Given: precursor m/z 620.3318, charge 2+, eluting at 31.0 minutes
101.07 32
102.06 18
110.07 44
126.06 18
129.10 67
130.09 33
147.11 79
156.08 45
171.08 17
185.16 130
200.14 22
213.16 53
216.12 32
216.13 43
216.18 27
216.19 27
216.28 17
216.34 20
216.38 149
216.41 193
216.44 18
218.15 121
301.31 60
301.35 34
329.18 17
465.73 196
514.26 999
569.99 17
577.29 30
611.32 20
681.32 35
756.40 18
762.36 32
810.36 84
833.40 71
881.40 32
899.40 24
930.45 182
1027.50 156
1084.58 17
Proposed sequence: VIPPAGQTEEAK (firm)
Modified residues: none
Mass error: -1.3 ppm
Share of listed intensity explained: 70%
Bond coverage: 7 of 11
Source protein: Hypoxia up-regulated protein 1 (Hyou1, Q9JKR6)
Protein's organism: Mus musculus
Residues whose order the peaks leave open: V1-I2, G6-Q7, T8-E10
Explained peaks:
101.07 32 immonium Q
102.06 18 immonium E
110.07 44 unknown
126.06 18 unknown
129.10 67 y1-18
130.09 33 y1-17
147.11 79 y1
156.08 45 unknown
171.08 17 unknown
185.16 130 a2
200.14 22 y2-18
213.16 53 b2
216.12 32 unknown
216.13 43 unknown
216.18 27 unknown
216.19 27 unknown
216.28 17 unknown
216.34 20 unknown
216.38 149 unknown
216.41 193 unknown
216.44 18 unknown
218.15 121 y2
301.31 60 unknown
301.35 34 unknown
329.18 17 y3-18
465.73 196 y9(2+)
514.26 999 y10(2+)
569.99 17 unknown
577.29 30 y5
611.32 20 parent-18(2+)
681.32 35 unknown
756.40 18 unknown
762.36 32 y7
810.36 84 unknown
833.40 71 y8
881.40 32 unknown
899.40 24 unknown
930.45 182 y9
1027.50 156 y10
1084.58 17 unknown

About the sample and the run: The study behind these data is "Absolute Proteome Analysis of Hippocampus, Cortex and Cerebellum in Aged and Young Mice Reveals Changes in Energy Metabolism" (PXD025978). Species of origin: Mus musculus. Experimental condition: strain: C57BL/10J; extract: SDS lysate, MED FASP LysC and trypsin digest. Digestion enzyme: trypsin. Measured on Q Exactive HF (HCD).